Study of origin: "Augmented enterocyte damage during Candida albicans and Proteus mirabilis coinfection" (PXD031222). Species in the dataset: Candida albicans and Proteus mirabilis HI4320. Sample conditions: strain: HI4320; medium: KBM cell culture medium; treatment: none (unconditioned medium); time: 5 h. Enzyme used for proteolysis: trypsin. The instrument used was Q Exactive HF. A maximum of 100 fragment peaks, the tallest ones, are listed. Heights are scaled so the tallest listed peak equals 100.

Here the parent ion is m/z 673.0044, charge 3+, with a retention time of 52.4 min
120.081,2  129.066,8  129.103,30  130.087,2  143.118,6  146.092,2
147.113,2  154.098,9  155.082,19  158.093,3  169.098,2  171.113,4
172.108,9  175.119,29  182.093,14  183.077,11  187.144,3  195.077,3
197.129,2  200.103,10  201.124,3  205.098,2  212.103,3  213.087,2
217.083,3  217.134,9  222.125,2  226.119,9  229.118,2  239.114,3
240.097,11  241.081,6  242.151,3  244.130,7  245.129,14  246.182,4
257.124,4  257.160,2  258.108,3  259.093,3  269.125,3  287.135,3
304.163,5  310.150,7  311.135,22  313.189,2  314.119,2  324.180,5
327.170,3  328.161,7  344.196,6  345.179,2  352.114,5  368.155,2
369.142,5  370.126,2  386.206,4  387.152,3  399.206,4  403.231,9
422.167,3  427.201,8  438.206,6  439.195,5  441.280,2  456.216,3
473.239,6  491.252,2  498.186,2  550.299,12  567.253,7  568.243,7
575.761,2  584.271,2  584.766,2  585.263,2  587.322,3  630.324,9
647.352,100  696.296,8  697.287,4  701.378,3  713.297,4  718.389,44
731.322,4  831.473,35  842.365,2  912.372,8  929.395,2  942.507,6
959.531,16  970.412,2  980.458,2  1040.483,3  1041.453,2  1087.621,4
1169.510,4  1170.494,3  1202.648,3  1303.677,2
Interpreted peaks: 120.081: F immonium | 158.093: y1-NH3 | 169.098: AP internal | 172.108: a2 | 175.119: y1 | 182.093: b2-H2O | 183.077: b2-NH3 | 200.103: b2 | 201.124: VE-CO internal | 217.083: TD internal | 217.134: PF-CO internal | 229.118: VE internal | 240.097: QE-H2O internal | 241.081: EE-H2O internal | 242.151: QL internal | 244.130: DK internal | 245.129: PF internal | 257.124: QQ internal | 257.160: KQ internal | 258.108: QE internal | 259.093: EE internal | 287.135: y2-NH3 | 304.163: y2 | 310.150: b3-H2O | 311.135: b3-NH3 | 313.189: QLA internal | 324.180: y5²⁺ | 328.161: b3 | 344.196: PFV internal | 345.179: TDK internal | 369.142: QEE-H2O internal | 386.206: y3-NH3 | 387.152: QEE internal | 403.231: y3 | 438.206: b4-H2O | 439.195: b4-NH3 | 441.280: KQLA internal | 456.216: b4 | 473.239: TDKQ internal | 550.299: y4 | 567.253: b5-H2O | 568.243: b5-NH3 | 584.766: b10-H2O²⁺ | 585.263: b5 | 630.324: y5-NH3 | 647.352: y5 | 696.296: b6-H2O | 718.389: y6 | 831.473: y7 | 912.372: b8-H2O | 942.507: y8-NH3 | 959.531: y8 | 1041.453: b9-NH3 | 1087.621: y9 | 1169.510: b10-NH3 | 1202.648: y10
Interpretation: QAQQEETDKQLAPFVER
How sure: 99%
Could also be: none
Mods: none; Monoisotopic mass: 2015.9912 Da; Intensity explained: 73%; Backbone bonds with an ion: 14 of 16; Species: Proteus mirabilis; Measured neutral mass: 2015.991 Da; Residues the ladder does not order: Q1-A2, E6-T7